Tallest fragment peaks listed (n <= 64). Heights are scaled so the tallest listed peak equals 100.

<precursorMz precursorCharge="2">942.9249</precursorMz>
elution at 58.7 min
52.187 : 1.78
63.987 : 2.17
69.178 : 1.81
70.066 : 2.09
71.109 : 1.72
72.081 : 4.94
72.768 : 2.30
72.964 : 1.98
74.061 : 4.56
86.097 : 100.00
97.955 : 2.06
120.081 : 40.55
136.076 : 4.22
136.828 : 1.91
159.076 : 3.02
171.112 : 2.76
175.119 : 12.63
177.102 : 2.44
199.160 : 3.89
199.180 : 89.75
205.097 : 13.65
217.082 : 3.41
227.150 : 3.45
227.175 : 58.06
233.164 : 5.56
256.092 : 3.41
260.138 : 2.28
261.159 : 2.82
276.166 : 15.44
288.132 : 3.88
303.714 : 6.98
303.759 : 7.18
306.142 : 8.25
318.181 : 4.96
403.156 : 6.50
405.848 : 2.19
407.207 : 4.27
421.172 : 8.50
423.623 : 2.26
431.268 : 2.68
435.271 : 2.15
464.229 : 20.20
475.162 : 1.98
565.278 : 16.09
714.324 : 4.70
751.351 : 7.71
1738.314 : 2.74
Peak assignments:
m/z 74.061: immonium T
m/z 86.097: immonium L/I
m/z 120.081: immonium F
m/z 159.076: int(GT)
m/z 175.119: y1+
m/z 177.102: int(FG-CO)
m/z 199.180: a2+
m/z 205.097: int(FG)
m/z 217.082: int(TD)
m/z 227.175: b2+
m/z 233.164: int(IF-CO)
m/z 260.138: int(WT-CO)
m/z 261.159: int(IF)
m/z 276.166: y2+
m/z 288.132: int(WT)
m/z 306.142: int(FGT)
m/z 318.181: int(IFG)
m/z 407.207: y3+
m/z 421.172: int(FGTD)
m/z 431.268: b4+
m/z 464.229: y4+
m/z 565.278: y5+
m/z 751.351: y6+
Peptide: LIFGTDEENDWTGMTR
P(correct): 0.99
Mass error: -0.4 ppm
Share of listed intensity explained: 85%
Bond coverage: 8 of 15
Source protein: Acetylornithine deacetylase/Succinyl-diaminopimelate desuccinylase or related deacylase (ArgE) (FTRO_0013150, A0A3F3H6M6)
Species: Fructobacillus tropaeoli
Measured neutral mass: 1883.835 Da
Stretches of unproven order: F3-G4, T5-D10

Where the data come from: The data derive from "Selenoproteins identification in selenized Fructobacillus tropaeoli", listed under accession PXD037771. Sample species: Fructobacillus tropaeoli. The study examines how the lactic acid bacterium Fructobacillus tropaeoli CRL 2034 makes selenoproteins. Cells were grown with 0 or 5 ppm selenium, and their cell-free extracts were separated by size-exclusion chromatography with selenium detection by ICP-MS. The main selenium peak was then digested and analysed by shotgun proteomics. Experimental condition: strain: CRL 2034; material: cell-free extract; medium: MRSf; time: 24 h growth; extract: size-exclusion chromatography selenium peak fraction, trypsin digest. Digestion: trypsin. Instrument = Q Exactive HF; fragmentation = HCD.